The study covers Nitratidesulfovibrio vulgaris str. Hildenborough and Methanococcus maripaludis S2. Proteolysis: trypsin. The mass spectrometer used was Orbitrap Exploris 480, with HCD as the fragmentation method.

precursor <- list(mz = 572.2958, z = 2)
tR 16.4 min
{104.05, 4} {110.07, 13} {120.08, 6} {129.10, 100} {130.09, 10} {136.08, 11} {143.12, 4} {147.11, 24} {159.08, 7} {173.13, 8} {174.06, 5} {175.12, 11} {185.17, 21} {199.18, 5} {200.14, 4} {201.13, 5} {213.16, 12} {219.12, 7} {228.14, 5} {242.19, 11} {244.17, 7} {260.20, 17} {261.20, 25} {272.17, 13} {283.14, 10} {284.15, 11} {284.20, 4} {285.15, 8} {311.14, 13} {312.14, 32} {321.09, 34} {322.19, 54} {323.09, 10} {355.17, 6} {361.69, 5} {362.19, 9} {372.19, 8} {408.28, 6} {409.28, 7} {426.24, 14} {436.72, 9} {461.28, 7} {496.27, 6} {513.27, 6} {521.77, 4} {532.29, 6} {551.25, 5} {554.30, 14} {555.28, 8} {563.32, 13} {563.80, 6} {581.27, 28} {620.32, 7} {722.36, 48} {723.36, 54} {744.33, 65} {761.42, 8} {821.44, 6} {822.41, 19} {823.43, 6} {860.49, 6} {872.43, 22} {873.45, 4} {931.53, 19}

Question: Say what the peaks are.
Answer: 175.12 = y1 +R, 322.19 = y2 +F, 581.27 = y5 +GSD, 744.33 = y6 +Y, 872.43 = y7 +K, 436.72 = y7++, 521.77 = y9++ +GL, 159.08 = b2 +TG, 563.32 = b5 +LKY, 822.41 = b8 +GSD, 244.17 = a3, 120.08 = imm. F, 136.08 = imm. Y

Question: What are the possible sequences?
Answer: {"TGLKYGSDFR": "very strong, 99%"}

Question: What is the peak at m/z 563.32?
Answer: The identity of the m/z 563.32 peak is b5: the first 5 residues (TGLKY), charge 1+.

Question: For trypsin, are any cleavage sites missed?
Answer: No cut occurred after K4, so the count is 1.